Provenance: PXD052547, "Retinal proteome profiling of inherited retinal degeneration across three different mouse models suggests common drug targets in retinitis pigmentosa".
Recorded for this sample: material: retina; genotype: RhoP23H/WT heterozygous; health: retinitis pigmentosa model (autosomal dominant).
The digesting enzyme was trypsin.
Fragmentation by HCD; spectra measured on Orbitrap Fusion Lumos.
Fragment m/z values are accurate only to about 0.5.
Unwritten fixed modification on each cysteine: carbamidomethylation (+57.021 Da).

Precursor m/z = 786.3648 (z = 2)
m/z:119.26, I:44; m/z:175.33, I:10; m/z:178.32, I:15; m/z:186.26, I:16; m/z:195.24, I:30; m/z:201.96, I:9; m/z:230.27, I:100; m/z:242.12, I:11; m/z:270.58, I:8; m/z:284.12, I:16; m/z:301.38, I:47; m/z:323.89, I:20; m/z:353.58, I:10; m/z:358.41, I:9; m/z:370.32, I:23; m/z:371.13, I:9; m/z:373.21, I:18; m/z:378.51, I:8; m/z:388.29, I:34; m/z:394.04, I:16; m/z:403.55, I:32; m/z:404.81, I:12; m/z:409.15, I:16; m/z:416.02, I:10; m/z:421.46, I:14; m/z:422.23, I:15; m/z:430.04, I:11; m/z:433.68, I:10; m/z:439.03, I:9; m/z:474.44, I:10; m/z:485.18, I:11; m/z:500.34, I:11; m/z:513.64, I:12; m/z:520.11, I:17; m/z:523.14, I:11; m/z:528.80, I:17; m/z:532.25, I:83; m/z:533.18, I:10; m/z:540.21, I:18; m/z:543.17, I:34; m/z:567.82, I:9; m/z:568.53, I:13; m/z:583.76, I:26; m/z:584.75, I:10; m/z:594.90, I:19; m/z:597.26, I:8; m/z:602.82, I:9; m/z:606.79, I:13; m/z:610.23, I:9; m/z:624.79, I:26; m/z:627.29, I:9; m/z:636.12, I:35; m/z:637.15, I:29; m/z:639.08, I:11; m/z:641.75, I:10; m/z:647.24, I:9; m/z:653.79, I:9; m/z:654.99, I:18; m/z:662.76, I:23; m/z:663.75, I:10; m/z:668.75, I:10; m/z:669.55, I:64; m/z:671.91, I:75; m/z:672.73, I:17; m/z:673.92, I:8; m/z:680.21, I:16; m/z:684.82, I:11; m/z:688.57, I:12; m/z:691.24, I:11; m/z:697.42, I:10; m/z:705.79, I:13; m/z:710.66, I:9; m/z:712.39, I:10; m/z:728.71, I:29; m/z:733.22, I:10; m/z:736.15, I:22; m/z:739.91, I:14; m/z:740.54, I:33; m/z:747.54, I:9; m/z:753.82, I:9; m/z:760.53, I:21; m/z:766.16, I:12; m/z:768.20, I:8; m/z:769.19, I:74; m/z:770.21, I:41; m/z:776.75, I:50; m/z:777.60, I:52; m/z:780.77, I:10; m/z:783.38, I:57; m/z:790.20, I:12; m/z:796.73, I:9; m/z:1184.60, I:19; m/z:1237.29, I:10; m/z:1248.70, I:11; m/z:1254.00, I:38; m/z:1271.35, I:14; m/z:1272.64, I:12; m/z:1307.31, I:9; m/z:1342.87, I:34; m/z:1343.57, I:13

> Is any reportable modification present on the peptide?
No, none to report.

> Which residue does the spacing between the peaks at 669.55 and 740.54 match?
The gap is 70.99, which matches alanine (A), residue mass 71.04.

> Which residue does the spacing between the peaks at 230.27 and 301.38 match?
With a residue mass of 71.04, alanine (A) matches the gap of 71.11.

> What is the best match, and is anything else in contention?
* TQASQSTQAHENNR (99%)

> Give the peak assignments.
y1 at 175.33, b2 at 230.27, b3 at 301.38, b4-18 at 370.32, b4 at 388.29, y3 at 403.55, y4 at 532.25, y4 isotope at 533.18, y5 at 669.55, y12^2+ at 671.91, y13^2+ at 736.15, y6 at 740.54, precursor-18^2+ at 777.60, y10 at 1184.60, y12 at 1342.87